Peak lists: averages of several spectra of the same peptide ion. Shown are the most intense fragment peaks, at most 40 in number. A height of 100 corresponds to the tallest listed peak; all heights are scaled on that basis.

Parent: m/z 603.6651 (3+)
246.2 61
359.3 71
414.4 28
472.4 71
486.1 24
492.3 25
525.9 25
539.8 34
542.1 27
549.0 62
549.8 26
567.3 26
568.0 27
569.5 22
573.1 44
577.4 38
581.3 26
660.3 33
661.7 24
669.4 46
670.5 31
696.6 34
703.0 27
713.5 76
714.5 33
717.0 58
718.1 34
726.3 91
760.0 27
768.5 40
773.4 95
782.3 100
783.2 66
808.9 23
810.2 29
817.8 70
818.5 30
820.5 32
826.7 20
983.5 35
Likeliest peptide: EHGISWSWLLQLIAR
Posterior probability: 90%
Other possibilities: none
Modifications: none
Molecular formula: C85H129N23O21
Share of listed intensity explained: 46%
Protein match: 3-hydroxy-3-methylglutaryl-coenzyme A reductase (hmg1, Q10283)
Residues: 174-188
Order taken from the database: E1-W8, L10-Q11
Fragment ions:
246.2 61 y2
359.3 71 y3
414.4 28 ?
472.4 71 y4
486.1 24 ?
492.3 25 b8(2+)
525.9 25 ?
539.8 34 ?
542.1 27 ?
549.0 62 b9(2+)
549.8 26 ?
567.3 26 ?
568.0 27 ?
569.5 22 ?
573.1 44 ?
577.4 38 ?
581.3 26 ?
660.3 33 ?
661.7 24 ?
669.4 46 b11(2+)
670.5 31 ?
696.6 34 ?
703.0 27 ?
713.5 76 y6
714.5 33 y6 13C
717.0 58 ?
718.1 34 ?
726.3 91 b12(2+)
760.0 27 ?
768.5 40 ?
773.4 95 ?
782.3 100 b13(2+)
783.2 66 ?
808.9 23 b14-H2O(2+)
810.2 29 ?
817.8 70 b14(2+)
818.5 30 ?
820.5 32 ?
826.7 20 y7
983.5 35 b8

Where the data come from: Origin (species): Schizosaccharomyces pombe. Fragmentation type: CID. Expect fragment mass errors of up to 0.5 m/z.